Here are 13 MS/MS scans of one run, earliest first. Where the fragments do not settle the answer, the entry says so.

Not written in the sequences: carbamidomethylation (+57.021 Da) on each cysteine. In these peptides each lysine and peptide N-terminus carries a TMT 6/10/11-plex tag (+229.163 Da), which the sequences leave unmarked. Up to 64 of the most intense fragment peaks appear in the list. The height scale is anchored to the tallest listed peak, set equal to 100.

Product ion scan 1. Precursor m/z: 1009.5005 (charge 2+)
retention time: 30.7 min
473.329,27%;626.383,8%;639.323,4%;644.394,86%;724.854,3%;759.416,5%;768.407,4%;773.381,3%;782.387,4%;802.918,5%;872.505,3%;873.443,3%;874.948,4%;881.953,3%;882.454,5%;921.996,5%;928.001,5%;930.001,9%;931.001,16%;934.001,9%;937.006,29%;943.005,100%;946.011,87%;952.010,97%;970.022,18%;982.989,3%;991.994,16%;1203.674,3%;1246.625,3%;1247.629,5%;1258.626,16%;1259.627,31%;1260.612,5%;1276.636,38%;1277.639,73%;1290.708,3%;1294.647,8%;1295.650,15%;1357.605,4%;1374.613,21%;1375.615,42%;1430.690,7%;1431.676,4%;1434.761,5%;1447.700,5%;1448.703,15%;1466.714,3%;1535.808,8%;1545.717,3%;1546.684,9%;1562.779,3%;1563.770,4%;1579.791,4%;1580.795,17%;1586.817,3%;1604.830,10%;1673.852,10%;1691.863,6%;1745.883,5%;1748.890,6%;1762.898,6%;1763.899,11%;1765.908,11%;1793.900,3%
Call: S(+79.97)STGSSSSRLDGNPK 30%; alternatively SS(+79.97)TGSSSSRLDGNPK 25%; alternatively SST(+79.97)GSSSSRLDGNPK 10%; alternatively SSTGS(+79.97)SSSRLDGNPK 10%
What each peak is (top candidate): 473.329 (y2); 626.383 (y4-H2O); 644.394 (y4); 759.416 (y5); 872.505 (y6); 1276.636 (b11-H3PO4); 1374.613 (b11); 1447.700 (b13-H3PO4)

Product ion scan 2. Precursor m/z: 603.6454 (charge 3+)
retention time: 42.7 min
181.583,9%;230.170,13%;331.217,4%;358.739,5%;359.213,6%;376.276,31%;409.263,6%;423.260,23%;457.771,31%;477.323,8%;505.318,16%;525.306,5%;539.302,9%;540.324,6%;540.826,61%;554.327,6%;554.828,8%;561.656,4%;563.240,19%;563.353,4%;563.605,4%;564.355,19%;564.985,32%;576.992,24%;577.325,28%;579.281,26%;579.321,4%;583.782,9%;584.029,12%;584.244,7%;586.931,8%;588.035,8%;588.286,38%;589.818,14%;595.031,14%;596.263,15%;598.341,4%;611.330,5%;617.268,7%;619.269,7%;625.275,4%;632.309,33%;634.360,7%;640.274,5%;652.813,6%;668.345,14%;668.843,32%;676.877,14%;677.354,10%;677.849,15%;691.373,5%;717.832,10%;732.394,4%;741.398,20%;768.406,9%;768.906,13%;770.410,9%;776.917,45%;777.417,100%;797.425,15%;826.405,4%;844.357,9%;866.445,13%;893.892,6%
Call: EKES(+79.97)YEEK 99%
Formula: C68[13C]12H129N13[15N]3O28P; Organism: Plasmodium falciparum
What each peak is: 230.170 (tag ion); 331.217 (a1); 358.739 (b2(2+)); 359.213 (b1); 376.276 (y1); 423.260 (b3(2+)); 457.771 (b4-H3PO4(2+)); 505.318 (y2); 539.302 (b5-H3PO4(2+)); 579.281 (b5-H2O(2+)); 588.286 (b5(2+)); 634.360 (y3); 652.813 (b6(2+)); 668.345 (b7-H3PO4(2+)); 676.877 (y7-H3PO4(2+)); 797.425 (y4); 866.445 (y5-H3PO4)

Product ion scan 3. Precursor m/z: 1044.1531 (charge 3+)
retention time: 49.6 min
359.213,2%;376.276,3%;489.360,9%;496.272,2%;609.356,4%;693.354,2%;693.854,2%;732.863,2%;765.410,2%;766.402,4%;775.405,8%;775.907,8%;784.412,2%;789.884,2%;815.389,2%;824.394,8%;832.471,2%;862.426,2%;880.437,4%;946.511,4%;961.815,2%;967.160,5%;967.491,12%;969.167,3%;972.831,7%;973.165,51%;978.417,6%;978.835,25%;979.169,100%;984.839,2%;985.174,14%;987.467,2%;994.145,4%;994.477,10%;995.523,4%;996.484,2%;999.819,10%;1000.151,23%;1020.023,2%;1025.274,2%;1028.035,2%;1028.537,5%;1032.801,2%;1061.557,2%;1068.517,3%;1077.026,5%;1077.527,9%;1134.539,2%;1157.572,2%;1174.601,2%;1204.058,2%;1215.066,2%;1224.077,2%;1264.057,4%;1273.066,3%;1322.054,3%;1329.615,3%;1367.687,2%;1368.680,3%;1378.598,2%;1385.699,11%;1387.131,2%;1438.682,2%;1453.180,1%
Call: EHIS(+79.97)SDKENS(+79.97)PNNNNNNDLK 70%; alternatively EHISS(+79.97)DKENS(+79.97)PNNNNNNDLK 25%
Organism: Plasmodium falciparum
What each peak is (top candidate): 359.213 (b1); 376.276 (y1); 489.360 (y2); 496.272 (b2); 609.356 (b3); 693.354 (y10(2+)); 693.854 (y10(2+) 13C); 732.863 (b8(2+)); 765.410 (b5-H3PO4); 789.884 (b9(2+)); 824.394 (b10-H3PO4(2+)); 832.471 (y5); 880.437 (b6-H3PO4); 946.511 (y6); 978.417 (b6); 1028.035 (y14-H3PO4(2+)); 1028.537 (y14-H3PO4(2+) 13C); 1068.517 (y14-NH3(2+)); 1077.026 (y14(2+)); 1077.527 (y14(2+) 13C); 1134.539 (y15(2+)); 1157.572 (y8-NH3); 1174.601 (y8); 1367.687 (y10-H2O); 1368.680 (y10-NH3); 1385.699 (y10)

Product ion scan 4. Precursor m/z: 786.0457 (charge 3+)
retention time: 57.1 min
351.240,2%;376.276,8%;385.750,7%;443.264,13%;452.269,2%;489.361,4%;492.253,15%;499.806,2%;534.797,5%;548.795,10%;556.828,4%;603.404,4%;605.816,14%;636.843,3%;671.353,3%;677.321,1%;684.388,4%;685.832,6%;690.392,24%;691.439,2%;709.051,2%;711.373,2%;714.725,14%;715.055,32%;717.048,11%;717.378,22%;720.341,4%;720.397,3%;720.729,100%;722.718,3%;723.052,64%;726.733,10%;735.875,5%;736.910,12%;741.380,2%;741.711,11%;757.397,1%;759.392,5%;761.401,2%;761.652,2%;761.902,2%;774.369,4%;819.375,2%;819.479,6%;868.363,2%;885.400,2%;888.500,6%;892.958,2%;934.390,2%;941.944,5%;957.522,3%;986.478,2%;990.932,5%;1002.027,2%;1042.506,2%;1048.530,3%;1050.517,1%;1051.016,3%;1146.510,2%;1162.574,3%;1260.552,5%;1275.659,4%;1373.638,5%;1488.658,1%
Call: KNS(+79.97)DINCS(+79.97)ESNIK 98%
Formula: C83[13C]12H163N22[15N]3O37P2S; Organism: Plasmodium falciparum
What each peak is: 351.240 (b2(2+)); 376.276 (y1); 385.750 (b3-H3PO4(2+)); 443.264 (b4-H3PO4(2+)); 489.361 (y2); 492.253 (b4(2+)); 499.806 (b5-H3PO4(2+)); 548.795 (b5(2+)); 556.828 (b6-H3PO4(2+)); 603.404 (y3); 605.816 (b6(2+)); 636.843 (b7-H3PO4(2+)); 677.321 (b7-NH3(2+)); 685.832 (b7(2+)); 720.341 (b8-H3PO4(2+)); 819.479 (y5); 868.363 (b10-H2O(2+)); 885.400 (b11-H3PO4(2+)); 888.500 (y6-H3PO4); 934.390 (b11(2+)); 941.944 (b12-H3PO4(2+)); 986.478 (y6); 990.932 (b12(2+)); 1048.530 (y7-H3PO4); 1146.510 (y7); 1162.574 (y8-H3PO4); 1260.552 (y8); 1275.659 (y9-H3PO4); 1373.638 (y9); 1488.658 (y10)

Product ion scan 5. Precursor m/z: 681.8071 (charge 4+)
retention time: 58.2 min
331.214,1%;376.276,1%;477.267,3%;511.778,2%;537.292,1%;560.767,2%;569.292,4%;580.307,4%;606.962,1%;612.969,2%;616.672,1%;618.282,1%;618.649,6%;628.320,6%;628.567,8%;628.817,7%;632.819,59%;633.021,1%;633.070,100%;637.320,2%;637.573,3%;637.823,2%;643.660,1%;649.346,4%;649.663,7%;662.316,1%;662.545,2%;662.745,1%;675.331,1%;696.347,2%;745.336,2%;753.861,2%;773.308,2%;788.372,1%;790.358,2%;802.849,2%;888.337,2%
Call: NFS(+79.97)DDEKDDS(+79.97)YEREK 90%
Formula: C101[13C]12H175N24[15N]3O46P2; Organism: Plasmodium falciparum
What each peak is: 331.214 (y3(2+)); 376.276 (y1); 477.267 (y5(2+)); 511.778 (y6-H3PO4(2+)); 560.767 (y6(2+)); 569.292 (y7-H3PO4(2+)); 612.969 (y10(3+)); 618.282 (y7(2+)); 675.331 (b4-H3PO4); 696.347 (b8-H3PO4(2+)); 745.336 (b8(2+)); 753.861 (b9-H3PO4(2+)); 773.308 (b4); 790.358 (b5-H3PO4); 802.849 (b9(2+)); 888.337 (b5)

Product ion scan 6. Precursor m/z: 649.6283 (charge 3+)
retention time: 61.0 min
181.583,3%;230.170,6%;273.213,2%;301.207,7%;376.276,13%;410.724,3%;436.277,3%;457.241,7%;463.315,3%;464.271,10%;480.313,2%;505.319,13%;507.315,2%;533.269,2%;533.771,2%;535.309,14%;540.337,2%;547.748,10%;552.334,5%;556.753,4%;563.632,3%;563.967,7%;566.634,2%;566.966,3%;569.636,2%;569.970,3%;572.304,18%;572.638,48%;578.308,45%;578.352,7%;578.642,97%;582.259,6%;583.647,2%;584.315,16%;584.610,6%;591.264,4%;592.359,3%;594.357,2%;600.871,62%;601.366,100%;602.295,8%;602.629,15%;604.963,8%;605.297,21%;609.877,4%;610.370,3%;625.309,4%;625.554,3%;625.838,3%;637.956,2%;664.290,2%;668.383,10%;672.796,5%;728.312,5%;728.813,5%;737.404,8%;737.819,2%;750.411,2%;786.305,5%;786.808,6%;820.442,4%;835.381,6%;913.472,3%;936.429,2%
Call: LHNS(+79.97)SYTS(+79.97)YEK 45%; alternatively LHNSS(+79.97)YTS(+79.97)YEK 45%
Organism: Plasmodium falciparum
What each peak is (top candidate): 230.170 (tag ion); 376.276 (y1); 457.241 (b6-H3PO4(2+)); 480.313 (b2); 505.319 (y2); 547.748 (b7-H2O(2+)); 556.753 (b7(2+)); 591.264 (b8-H3PO4(2+)); 594.357 (b3); 668.383 (y3); 672.796 (b9-H3PO4(2+)); 737.404 (y4-H3PO4); 750.411 (b5-H3PO4); 786.305 (b10(2+)); 786.808 (b10(2+) 13C); 835.381 (y4); 913.472 (b6-H3PO4); 936.429 (y5)

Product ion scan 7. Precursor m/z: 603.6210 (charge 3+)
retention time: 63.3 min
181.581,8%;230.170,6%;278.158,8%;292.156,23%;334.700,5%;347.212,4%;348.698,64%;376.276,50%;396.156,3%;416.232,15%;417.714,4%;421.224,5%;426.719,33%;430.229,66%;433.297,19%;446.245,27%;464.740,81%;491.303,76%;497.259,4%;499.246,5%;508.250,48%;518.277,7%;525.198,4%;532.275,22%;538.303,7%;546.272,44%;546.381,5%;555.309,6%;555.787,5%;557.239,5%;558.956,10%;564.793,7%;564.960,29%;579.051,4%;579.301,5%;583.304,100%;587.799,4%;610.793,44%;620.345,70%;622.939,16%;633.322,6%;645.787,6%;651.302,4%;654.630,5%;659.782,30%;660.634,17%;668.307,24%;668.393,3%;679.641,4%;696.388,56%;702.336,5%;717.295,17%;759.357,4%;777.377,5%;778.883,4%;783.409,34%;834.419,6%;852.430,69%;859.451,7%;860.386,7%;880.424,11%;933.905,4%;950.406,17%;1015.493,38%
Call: TDHLYS(+79.97)YEDK 99%
Formula: C72[13C]8H120N15[15N]2O28P; Organism: Plasmodium falciparum
What each peak is: 230.170 (tag ion); 292.156 (b3(2+)); 348.698 (b4(2+)); 376.276 (y1); 421.224 (b5-H2O(2+)); 426.719 (y5-H3PO4(2+)); 430.229 (b5(2+)); 446.245 (b2); 464.740 (b6-H3PO4(2+)); 491.303 (y2); 508.250 (y6-H3PO4(2+)); 546.272 (b7-H3PO4(2+)); 555.309 (a3); 557.239 (y6(2+)); 564.793 (y7-H3PO4(2+)); 583.304 (b3); 610.793 (b8-H3PO4(2+)); 620.345 (y3); 633.322 (y8-H3PO4(2+)); 659.782 (b8(2+)); 668.307 (b9-H3PO4(2+)); 668.393 (a4); 696.388 (b4); 717.295 (b9(2+)); 783.409 (y4); 852.430 (y5-H3PO4); 859.451 (b5); 950.406 (y5); 1015.493 (y6-H3PO4)

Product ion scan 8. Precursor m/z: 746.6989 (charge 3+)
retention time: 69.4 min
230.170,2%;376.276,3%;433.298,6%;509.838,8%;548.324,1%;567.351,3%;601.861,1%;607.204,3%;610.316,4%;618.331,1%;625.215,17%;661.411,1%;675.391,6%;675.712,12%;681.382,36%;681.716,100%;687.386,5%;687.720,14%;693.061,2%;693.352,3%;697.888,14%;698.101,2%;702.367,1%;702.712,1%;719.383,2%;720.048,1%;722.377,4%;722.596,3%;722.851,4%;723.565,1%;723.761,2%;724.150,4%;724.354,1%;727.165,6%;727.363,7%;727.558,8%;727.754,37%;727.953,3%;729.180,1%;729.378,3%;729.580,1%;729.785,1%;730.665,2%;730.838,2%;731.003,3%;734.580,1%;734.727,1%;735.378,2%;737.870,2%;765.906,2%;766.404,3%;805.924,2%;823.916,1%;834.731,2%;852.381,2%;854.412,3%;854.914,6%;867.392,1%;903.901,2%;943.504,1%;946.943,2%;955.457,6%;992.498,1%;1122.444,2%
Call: QHDT(+79.97)FS(+79.97)DKLDGK 90%
Formula: C83[13C]12H153N20[15N]3O34P2; Organism: Plasmodium falciparum
What each peak is: 230.170 (tag ion); 376.276 (y1); 433.298 (y2); 509.838 (y5(2+)); 548.324 (y3); 567.351 (y6(2+)); 601.861 (y7-H3PO4(2+)); 610.316 (b3); 661.411 (y4); 675.391 (y8-H3PO4(2+)); 693.352 (b4-H3PO4); 765.906 (y9-H3PO4(2+)); 766.404 (y9-H3PO4(2+) 13C); 854.412 (b10-H3PO4(2+)); 854.914 (b10-H3PO4(2+) 13C); 1122.444 (b7-H3PO4)

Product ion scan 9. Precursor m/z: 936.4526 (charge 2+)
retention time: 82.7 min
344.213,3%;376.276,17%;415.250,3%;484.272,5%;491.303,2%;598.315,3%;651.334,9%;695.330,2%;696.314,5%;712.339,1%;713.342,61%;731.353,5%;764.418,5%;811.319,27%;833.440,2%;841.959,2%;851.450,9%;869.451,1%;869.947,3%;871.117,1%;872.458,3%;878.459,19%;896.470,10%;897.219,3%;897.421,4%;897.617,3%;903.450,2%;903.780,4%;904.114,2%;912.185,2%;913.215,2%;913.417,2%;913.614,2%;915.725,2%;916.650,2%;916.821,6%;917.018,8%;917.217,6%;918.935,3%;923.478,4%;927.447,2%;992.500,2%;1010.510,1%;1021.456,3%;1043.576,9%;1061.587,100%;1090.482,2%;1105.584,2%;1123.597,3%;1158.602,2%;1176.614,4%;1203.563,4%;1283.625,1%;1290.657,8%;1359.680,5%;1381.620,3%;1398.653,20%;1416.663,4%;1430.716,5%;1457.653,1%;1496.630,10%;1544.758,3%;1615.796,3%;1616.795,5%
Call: NAS(+79.97)NDPLSICDK 99%
Formula: C69[13C]8H129N18[15N]2O29PS; Organism: Plasmodium falciparum
What each peak is: 344.213 (b1); 376.276 (y1); 415.250 (b2); 484.272 (b3-H3PO4); 491.303 (y2); 598.315 (b4-H3PO4); 651.334 (y3); 713.342 (b5-H3PO4); 764.418 (y4); 811.319 (b5); 833.440 (y5-H2O); 851.450 (y5); 923.478 (b7-H3PO4); 927.447 (p-H2O(2+)); 1010.510 (b8-H3PO4); 1021.456 (b7); 1043.576 (y7-H2O); 1061.587 (y7); 1090.482 (b8-H2O); 1123.597 (b9-H3PO4); 1158.602 (y8-H2O); 1176.614 (y8); 1203.563 (b9-H2O); 1283.625 (b10-H3PO4); 1290.657 (y9); 1359.680 (y10-H3PO4); 1398.653 (b11-H3PO4); 1430.716 (y11-H3PO4); 1457.653 (y10); 1496.630 (b11)

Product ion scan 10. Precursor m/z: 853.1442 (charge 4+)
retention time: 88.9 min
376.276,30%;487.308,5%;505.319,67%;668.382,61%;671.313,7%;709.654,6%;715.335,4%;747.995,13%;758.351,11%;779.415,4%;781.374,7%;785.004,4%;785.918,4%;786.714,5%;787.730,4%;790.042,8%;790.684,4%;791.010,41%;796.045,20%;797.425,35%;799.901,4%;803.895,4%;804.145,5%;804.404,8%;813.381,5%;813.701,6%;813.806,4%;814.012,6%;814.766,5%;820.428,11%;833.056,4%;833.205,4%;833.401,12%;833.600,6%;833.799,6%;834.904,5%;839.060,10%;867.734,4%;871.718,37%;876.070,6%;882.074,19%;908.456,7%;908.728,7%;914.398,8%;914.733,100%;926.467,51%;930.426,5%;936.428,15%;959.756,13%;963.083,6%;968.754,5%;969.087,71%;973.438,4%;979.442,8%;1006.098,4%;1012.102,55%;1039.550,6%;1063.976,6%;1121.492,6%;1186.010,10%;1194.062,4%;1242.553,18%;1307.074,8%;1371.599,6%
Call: KKTS(+79.97)CS(+79.97)ENNDDDEIEEYEK 55%; alternatively KKT(+79.97)S(+79.97)CSENNDDDEIEEYEK 20%; alternatively KKT(+79.97)SCS(+79.97)ENNDDDEIEEYEK 20%
Organism: Plasmodium falciparum
What each peak is (top candidate): 376.276 (y1); 487.308 (y2-H2O); 505.319 (y2); 668.382 (y3); 671.313 (b10(3+)); 709.654 (b11(3+)); 747.995 (b12(3+)); 779.415 (y4-H2O); 785.918 (b7-H3PO4(2+)); 791.010 (b13(3+)); 797.425 (y4); 834.904 (b7(2+)); 871.718 (b15(3+)); 908.456 (y5-H2O); 914.733 (b16(3+)); 926.467 (y5); 969.087 (b17(3+)); 1012.102 (b18(3+)); 1039.550 (y6); 1063.976 (b11(2+)); 1121.492 (b12(2+)); 1186.010 (b13(2+)); 1242.553 (b14(2+)); 1307.074 (b15(2+)); 1371.599 (b16(2+))

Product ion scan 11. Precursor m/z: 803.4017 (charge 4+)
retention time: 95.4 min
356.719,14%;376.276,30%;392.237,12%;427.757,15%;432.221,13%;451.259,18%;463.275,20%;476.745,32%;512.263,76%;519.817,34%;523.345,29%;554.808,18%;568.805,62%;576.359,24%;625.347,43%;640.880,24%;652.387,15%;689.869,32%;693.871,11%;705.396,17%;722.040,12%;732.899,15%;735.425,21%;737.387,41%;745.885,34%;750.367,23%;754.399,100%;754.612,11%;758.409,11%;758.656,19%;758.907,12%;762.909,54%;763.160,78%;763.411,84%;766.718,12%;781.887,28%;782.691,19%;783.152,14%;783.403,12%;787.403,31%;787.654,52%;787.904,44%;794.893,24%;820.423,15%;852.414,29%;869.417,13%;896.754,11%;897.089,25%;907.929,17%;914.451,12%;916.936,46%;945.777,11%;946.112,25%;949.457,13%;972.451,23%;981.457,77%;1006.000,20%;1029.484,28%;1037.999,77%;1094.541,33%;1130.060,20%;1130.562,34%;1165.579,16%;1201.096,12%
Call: VRSAS(+79.97)AAAILEEDDSKDDM(+15.99)EFK 75%; alternatively VRS(+79.97)ASAAAILEEDDSKDDM(+15.99)EFK 25%
Organism: Plasmodium falciparum
What each peak is (top candidate): 356.719 (b5-H3PO4(2+)); 376.276 (y1); 392.237 (b6-H3PO4(2+)); 427.757 (b7-H3PO4(2+)); 432.221 (b6-H2O(2+)); 463.275 (b8-H3PO4(2+)); 476.745 (b7(2+)); 512.263 (b8(2+)); 519.817 (b9-H3PO4(2+)); 523.345 (y2); 568.805 (b9(2+)); 576.359 (b10-H3PO4(2+)); 625.347 (b10(2+)); 640.880 (b11-H3PO4(2+)); 652.387 (y3); 689.869 (b11(2+)); 693.871 (y7(2+)); 705.396 (b12-H3PO4(2+)); 735.425 (y4-CH4SO); 737.387 (y8(2+)); 762.909 (b13-H3PO4(2+)); 763.411 (b13-H3PO4(2+) 13C); 787.403 (p-CH4SO(4+)); 787.654 (p-CH4SO(4+) 13C); 787.904 (p-CH4SO(4+) 13C2); 794.893 (y9(2+)); 820.423 (b14-H3PO4(2+)); 852.414 (y10(2+)); 869.417 (b14(2+)); 896.754 (b20(3+)); 897.089 (b20(3+) 13C); 907.929 (y11-H2O(2+)); 914.451 (y5); 916.936 (y11(2+)); 945.777 (b21(3+)); 946.112 (b21(3+) 13C); 949.457 (y12-CH4SO(2+)); 972.451 (y12-H2O(2+)); 981.457 (y12(2+)); 1006.000 (y13-CH4SO(2+)); 1029.484 (y6); 1037.999 (y13(2+)); 1094.541 (y14(2+)); 1130.060 (y15(2+)); 1130.562 (y15(2+) 13C); 1165.579 (y16(2+)); 1201.096 (y17(2+))

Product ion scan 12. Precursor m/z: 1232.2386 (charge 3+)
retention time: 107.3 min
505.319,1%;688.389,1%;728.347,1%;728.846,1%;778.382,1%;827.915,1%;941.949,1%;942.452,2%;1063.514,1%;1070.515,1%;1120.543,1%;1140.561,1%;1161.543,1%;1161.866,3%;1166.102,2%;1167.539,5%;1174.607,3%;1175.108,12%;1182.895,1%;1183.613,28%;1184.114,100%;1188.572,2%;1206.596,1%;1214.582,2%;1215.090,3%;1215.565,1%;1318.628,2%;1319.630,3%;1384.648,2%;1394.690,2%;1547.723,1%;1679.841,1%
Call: NEEQNNNFVHVVNDIENNEGIDQNT(+79.97)EK 60%
What each peak is: 505.319 (y2); 728.347 (b10(2+)); 728.846 (b10(2+) 13C); 941.949 (b14(2+)); 1318.628 (b9); 1319.630 (b9 13C)

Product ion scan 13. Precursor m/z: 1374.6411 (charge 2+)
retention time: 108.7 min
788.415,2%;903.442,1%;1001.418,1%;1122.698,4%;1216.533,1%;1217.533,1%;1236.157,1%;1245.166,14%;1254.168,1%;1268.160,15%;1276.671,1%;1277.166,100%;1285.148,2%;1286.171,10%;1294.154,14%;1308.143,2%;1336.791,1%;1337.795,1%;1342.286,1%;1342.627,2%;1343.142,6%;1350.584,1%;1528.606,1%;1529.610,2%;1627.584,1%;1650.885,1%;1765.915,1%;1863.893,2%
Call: NIFS(+79.97)DDES(+79.97)DVDKEM(+15.99)IK 90%
Formula: C103[13C]12H187N22[15N]3O45P2S; Organism: Plasmodium falciparum
What each peak is: 788.415 (b5-H3PO4); 903.442 (b6-H3PO4); 1001.418 (b6); 1122.698 (y5); 1336.791 (y7); 1337.795 (y7 13C); 1528.606 (b11-H3PO4); 1529.610 (b11-H3PO4 13C)

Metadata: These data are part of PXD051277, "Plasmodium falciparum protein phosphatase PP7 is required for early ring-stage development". The sample material stems from Plasmodium falciparum 3D7. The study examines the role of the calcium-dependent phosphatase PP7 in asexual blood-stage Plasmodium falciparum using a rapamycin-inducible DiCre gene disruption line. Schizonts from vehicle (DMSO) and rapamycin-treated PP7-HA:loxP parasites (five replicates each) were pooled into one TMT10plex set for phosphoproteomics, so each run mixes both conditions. Sample details: strain: 3D7 DiCre PP7-HA:loxP; material: schizonts (saponin-lysed parasite pellet); medium: RPMI 1640 with Albumax II in human erythrocytes; extract: SMOAC phosphopeptide enrichment, basic reversed-phase fractionation; tmt channels: vehicle (DMSO) vs rapamycin-induced PP7 disruption, 5 each; fraction: fraction 4. Digestion was done with trypsin. Spectra were acquired by CID fragmentation; the instrument was Orbitrap Eclipse.